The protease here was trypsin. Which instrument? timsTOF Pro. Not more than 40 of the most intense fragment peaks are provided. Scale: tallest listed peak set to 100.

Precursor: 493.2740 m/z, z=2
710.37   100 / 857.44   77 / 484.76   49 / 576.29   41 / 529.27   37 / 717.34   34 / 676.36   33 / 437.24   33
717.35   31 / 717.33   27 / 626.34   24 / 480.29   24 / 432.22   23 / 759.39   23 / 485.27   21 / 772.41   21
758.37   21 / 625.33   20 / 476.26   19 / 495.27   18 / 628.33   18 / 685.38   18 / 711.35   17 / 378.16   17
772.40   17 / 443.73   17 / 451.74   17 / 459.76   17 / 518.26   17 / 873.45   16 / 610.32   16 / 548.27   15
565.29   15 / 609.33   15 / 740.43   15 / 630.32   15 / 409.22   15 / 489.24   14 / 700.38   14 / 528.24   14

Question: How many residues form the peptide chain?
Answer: A total of 8 residues.

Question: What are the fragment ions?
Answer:
480.29: y4
609.33: y5
710.37: y6
857.44: y7
676.36: b6
484.76: p-NH3(2+)
378.16: int(FTE)

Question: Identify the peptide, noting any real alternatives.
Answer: KFTELGYK, confident, 99%